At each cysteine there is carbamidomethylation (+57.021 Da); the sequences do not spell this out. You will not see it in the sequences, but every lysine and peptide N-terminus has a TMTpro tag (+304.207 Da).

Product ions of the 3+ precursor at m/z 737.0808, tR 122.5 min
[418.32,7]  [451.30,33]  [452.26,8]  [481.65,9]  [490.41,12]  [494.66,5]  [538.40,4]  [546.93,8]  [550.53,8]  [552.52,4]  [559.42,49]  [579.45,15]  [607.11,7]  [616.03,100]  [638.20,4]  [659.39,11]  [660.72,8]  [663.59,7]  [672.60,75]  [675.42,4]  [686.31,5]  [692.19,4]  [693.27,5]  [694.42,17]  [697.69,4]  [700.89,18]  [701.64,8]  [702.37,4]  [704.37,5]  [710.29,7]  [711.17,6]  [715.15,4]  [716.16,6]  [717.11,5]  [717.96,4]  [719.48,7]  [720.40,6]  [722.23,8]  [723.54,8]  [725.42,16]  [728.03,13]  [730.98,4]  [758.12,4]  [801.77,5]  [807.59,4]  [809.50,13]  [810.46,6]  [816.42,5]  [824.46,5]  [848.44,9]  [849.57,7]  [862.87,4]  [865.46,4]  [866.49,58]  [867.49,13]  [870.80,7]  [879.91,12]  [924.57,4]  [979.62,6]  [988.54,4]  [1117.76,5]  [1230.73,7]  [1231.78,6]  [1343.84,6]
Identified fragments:
451.30  y1 +K
579.45  y2 +Q
694.42  y3 +D
809.50  y4 +D
866.49  y5 +G
979.62  y6 +L
490.41  y6^2
546.93  y7^2 +L
675.42  y9^2 +QE
418.32  b1 +I
659.39  b3 +QL
988.54  b6 +SNQ
1117.76  b7 +E
559.42  b7^2
1230.73  b8 +L
616.03  b8^2
1343.84  b9 +L
672.60  b9^2
700.89  b10^2 +G
879.91  b13^2 +DDQ
848.44  y5-18
723.54  y10-18^2
452.26  y1 iso1
810.46  y4 iso1
867.49  y5 iso1
1231.78  b8 iso1
Peptide: IQLSNQELLGDDQK (confidence 99%)
Bond coverage: 11 of 13
Protein: Centrosome-associated protein 350 (CEP350, Q5VT06)
Taxon: Homo sapiens

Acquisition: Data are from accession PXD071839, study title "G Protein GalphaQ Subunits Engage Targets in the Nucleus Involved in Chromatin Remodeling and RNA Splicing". Sample origin: Homo sapiens. Sample conditions: strain: HEK293A; material: cells; extract: streptavidin pulldown of biotinylated proteins; multiplexed conditions: Galphaq(Q209L)-TurboID, Galphaq(wild type)-TurboID, TurboID-CaaX control. The peptides result from digestion with trypsin. These are CID spectra acquired on Orbitrap Fusion. MS2 resolution: low (0.5 m/z tolerance).